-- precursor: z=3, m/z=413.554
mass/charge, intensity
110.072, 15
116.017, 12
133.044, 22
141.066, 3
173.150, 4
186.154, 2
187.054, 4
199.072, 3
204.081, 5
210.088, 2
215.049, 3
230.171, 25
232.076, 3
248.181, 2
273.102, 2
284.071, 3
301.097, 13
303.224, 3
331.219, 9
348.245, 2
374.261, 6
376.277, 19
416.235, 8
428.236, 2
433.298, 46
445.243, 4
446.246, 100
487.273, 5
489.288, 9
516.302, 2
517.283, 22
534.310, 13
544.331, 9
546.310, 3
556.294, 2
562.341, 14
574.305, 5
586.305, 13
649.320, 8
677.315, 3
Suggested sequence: [+229.1629]-TN[+0.9840]AC[+57.0215]EGK[+229.1629]
Chance of being right: 99%
Also possible: nothing close
Formula: C45[13C]8H89N11[15N]2O18S
Monoisotopic mass: 1237.6378 Da
Bond coverage: 6 of 6
Organism: Mus musculus
Neutral mass: 1237.640 Da
Residues the ladder does not order: none
Interpreted peaks: 133.044 immonium C(cam), 204.081 AC[+57.0215]-CO internal, 230.171 cleaved tag, 232.076 AC[+57.0215] internal, 303.224 a1, 331.219 b1, 376.277 y1, 428.236 b2-H2O, 433.298 y2, 446.246 b2, 489.288 a3, 517.283 b3, 544.331 y3-H2O, 562.341 y3, 649.320 a4, 677.315 b4

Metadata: Sample: Mus musculus. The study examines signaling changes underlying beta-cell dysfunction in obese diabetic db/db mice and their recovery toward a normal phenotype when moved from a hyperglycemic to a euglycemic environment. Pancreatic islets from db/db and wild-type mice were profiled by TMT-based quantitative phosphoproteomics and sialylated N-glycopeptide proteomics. Conditions of this sample: strain: C57BL/6J; material: pancreatic islets.